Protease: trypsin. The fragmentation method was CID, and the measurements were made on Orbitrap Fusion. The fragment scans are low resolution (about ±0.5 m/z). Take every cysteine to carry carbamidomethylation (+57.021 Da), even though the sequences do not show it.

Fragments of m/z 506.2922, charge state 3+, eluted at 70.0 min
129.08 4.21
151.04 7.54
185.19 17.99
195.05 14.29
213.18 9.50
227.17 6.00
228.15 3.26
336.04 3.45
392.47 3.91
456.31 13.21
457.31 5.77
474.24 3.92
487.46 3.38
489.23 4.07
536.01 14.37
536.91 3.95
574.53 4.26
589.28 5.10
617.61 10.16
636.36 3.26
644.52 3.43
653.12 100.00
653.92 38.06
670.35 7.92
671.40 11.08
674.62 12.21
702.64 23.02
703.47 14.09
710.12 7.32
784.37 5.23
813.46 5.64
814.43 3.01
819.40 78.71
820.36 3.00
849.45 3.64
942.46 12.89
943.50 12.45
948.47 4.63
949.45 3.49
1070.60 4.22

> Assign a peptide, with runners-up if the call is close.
{"LVAYKEDEIPVLK": "secure, 99%"}

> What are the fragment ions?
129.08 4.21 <y_1-H2O>
151.04 7.54 <n/a>
185.19 17.99 <a_2>
195.05 14.29 <b_2-H2O>
213.18 9.50 <b_2>
227.17 6.00 <n/a>
228.15 3.26 <n/a>
336.04 3.45 <n/a>
392.47 3.91 <n/a>
456.31 13.21 <y_4>
457.31 5.77 <n/a>
474.24 3.92 <n/a>
487.46 3.38 <n/a>
489.23 4.07 <n/a>
536.01 14.37 <y_9^2+>
536.91 3.95 <n/a>
574.53 4.26 <n/a>
589.28 5.10 <n/a>
617.61 10.16 <y_10^2+>
636.36 3.26 <n/a>
644.52 3.43 <n/a>
653.12 100.00 <y_11^2+>
653.92 38.06 <n/a>
670.35 7.92 <n/a>
671.40 11.08 <n/a>
674.62 12.21 <n/a>
702.64 23.02 <y_12^2+>
703.47 14.09 <n/a>
710.12 7.32 <n/a>
784.37 5.23 <n/a>
813.46 5.64 <y_7>
814.43 3.01 <y_7 iso1>
819.40 78.71 <b_7>
820.36 3.00 <b_7 iso1>
849.45 3.64 <n/a>
942.46 12.89 <y_8>
943.50 12.45 <n/a>
948.47 4.63 <b_8>
949.45 3.49 <b_8 iso1>
1070.60 4.22 <y_9>

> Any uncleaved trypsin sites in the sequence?
Number missed: 1, directly after K5.

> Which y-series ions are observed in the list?
y4, y7, y8, y9, y10, y11 and y12.

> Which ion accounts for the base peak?
At m/z 653.12: y_11^2+, corresponding to the last 11 residues (AYKEDEIPVLK), charge 2+.

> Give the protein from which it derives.
Eukaryotic translation initiation factor 5B (EIF5B, O60841), residues 948 to 960.